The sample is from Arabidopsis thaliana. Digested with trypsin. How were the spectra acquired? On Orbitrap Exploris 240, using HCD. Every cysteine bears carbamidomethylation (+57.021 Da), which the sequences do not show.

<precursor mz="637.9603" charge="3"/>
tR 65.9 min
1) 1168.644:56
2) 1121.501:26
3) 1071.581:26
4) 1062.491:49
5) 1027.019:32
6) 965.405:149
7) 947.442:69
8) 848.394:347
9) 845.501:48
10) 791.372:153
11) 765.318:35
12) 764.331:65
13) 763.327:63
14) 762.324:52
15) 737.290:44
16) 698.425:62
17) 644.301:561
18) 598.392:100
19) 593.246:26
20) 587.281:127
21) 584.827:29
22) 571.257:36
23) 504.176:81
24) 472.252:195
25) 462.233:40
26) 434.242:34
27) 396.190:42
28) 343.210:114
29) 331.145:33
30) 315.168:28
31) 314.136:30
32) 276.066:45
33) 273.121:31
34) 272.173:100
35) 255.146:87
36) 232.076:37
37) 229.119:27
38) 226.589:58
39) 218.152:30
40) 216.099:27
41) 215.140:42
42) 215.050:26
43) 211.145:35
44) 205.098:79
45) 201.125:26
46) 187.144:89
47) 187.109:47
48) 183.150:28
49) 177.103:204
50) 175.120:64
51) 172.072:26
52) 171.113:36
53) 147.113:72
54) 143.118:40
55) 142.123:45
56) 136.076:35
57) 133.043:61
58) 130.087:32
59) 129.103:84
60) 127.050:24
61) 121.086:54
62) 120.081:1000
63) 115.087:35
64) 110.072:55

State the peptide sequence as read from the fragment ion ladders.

Precursor record: m/z 637.9603 | charge 3+ | neutral mass 1910.859 Da.

y ladder, read from the C-terminal end, beginning with water plus a proton (19.018):
y1 175.120: +156.102 = R
y2 272.173: +97.053 = P
y3 343.210: +71.037 = A
y4 472.252: +129.042 = E
y5 587.281: +115.029 = D
y6 644.301: +57.020 = G
y7 791.372: +147.071 = F
y8 848.394: +57.022 = G
y10 1062.491: +214.097 = possibly D + V (order not shown)
Last y -> MH+ (whole peptide): 849.38 = an unassigned stretch

The b series is read from the N-terminus and starts from a proton (1.007):
b? 315.168: +314.161 = possibly K + W (order not shown)
b? 462.233: +147.065 = F
b? 737.290: +275.057 = possibly C(+57.02) + D (order not shown)
b? 965.405: +228.115 = possibly D + L/I, or E + V (order not shown)
b? 1121.501: +156.096 = possibly R, or G + V (order not shown)

From b 737.290, y 1062.491 and the neutral mass: 113.09 = L/I
From b 965.405, y 1062.491 and the neutral mass: 115.02 = D
From b 965.405, y 848.394 and the neutral mass: 99.07 = V

These steps get as far as {314.161}F{275.057}LDVGFGDEAPR, leaving the gaps open. Mass does not tell L from I, so L stands for either.

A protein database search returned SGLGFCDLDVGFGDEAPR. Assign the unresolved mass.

314.161 Da is SGLG, whose residues add up to 314.159.
275.057 Da is C[Carbamidomethyl]D, whose residues add up to 275.058.
Its calculated mass is 1910.847 Da, and the precursor gives 1910.859.

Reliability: very high, 99%
Ions assigned: 175.120 [y1], 272.173 [y2], 343.210 [y3], 472.252 [y4], 587.281 [y5], 644.301 [y6], 791.372 [y7], 396.190 [y7(2+)], 848.394 [y8], 1062.491 [y10], 315.168 [b4], 462.233 [b5], 737.290 [b7], 965.405 [b9], 1121.501 [b11], 255.146 [y2-NH3], 127.050 [b2-H2O], 434.242 [a5], 143.118 [internal GL-CO], 171.113 [internal GL], 177.103 [internal GF-CO], 201.125 [internal DL-CO], 205.098 [internal GF], 229.119 [internal DL], 276.066 [internal CD], 504.176 [internal CDLD], 120.081 [F immonium], 133.043 [C(cam) immonium], 121.086 [F immonium M+1]